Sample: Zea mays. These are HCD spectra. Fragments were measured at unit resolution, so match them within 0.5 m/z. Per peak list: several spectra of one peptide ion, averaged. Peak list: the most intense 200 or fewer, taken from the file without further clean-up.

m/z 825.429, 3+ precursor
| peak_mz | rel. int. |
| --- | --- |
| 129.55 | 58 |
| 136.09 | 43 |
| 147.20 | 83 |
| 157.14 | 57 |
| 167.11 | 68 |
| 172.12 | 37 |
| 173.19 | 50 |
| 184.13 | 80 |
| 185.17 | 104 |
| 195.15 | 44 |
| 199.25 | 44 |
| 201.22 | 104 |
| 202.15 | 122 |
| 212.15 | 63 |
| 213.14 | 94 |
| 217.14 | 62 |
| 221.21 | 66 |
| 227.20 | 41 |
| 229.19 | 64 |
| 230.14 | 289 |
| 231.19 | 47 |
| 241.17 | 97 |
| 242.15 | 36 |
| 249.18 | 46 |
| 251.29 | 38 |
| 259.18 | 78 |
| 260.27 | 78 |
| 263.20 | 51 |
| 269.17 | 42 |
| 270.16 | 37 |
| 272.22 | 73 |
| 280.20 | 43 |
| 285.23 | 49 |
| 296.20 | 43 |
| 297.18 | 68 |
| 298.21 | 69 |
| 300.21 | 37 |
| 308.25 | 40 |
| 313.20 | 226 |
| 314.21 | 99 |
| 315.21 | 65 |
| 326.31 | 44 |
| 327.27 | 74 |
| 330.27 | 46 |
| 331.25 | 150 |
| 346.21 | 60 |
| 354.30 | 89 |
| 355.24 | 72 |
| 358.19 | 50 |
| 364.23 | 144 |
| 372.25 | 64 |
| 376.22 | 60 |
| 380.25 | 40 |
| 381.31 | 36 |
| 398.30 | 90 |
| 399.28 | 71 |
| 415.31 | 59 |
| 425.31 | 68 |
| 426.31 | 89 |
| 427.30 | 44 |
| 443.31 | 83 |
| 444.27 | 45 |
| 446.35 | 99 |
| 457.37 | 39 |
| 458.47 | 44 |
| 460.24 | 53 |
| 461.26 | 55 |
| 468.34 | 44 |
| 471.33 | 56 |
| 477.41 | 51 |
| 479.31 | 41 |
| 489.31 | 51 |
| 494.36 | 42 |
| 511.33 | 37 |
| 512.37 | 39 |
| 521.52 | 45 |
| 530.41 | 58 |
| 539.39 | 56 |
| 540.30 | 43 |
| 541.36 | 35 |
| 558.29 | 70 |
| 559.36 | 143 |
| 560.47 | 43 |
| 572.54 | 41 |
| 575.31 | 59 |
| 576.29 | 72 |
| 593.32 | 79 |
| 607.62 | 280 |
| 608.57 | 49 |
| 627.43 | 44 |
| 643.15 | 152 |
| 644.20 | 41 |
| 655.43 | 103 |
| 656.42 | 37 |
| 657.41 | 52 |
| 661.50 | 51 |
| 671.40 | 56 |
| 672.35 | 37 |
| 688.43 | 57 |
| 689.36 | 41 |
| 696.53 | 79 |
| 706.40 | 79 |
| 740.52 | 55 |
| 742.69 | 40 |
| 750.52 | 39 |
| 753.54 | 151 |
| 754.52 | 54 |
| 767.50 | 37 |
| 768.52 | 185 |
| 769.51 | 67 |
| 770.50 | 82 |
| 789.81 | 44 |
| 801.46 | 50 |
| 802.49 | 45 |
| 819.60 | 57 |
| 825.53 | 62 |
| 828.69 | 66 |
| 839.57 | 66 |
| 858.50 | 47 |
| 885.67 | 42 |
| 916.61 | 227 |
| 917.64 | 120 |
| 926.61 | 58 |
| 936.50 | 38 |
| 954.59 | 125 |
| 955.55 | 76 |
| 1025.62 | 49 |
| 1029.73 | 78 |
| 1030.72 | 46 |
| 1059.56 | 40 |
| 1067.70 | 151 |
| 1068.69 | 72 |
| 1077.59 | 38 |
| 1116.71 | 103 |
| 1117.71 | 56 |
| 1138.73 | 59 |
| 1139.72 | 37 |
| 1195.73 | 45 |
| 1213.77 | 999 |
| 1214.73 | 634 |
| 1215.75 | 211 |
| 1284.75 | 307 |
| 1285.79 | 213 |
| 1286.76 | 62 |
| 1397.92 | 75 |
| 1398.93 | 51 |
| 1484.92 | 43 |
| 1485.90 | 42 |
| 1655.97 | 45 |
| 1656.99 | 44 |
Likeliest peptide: NDTFDLLGNSLAPSIYGHLWIK (prob. 99%)
Mods: none; Calculated monoisotopic mass: 2473.2642 Da; Residues the ladder does not order: N1-D2, F4-D5, G8-N9, W20-I21
Annotated peaks: 147.20 [y_1 +K] | 446.35 [y_3 +WI] | 559.36 [y_4 +L] | 696.53 [y_5 +H] | 753.54 [y_6 +G] | 916.61 [y_7 +Y] | 1029.73 [y_8 +I] | 1116.71 [y_9 +S] | 1213.77 [y_10 +P] | 607.62 [y_10^2] | 1284.75 [y_11 +A] | 643.15 [y_11^2] | 1397.92 [y_12 +L] | 1484.92 [y_13 +S] | 1655.97 [y_15 +GN] | 230.14 [b_2 +ND] | 331.25 [b_3 +T] | 593.32 [b_5 +FD] | 706.40 [b_6 +L] | 1077.59 [b_10] | 1195.73 [y_10-18] | 212.15 [b_2-18] | 213.14 [b_2-17] | 313.20 [b_3-18] | 460.24 [b_4-18] | 575.31 [b_5-18] | 576.29 [b_5-17] | 801.46 [b_7-18] | 858.50 [b_8-18] | 1059.56 [b_10-18] | 202.15 [a_2] | 136.09 [immonium Y] | 560.47 [y_4 13C] | 754.52 [y_6 13C] | 917.64 [y_7 13C] | 1030.72 [y_8 13C] | 1117.71 [y_9 13C] | 1214.73 [y_10 13C] | 1285.79 [y_11 13C] | 1398.93 [y_12 13C] | 1485.90 [y_13 13C] | 1656.99 [y_15 13C]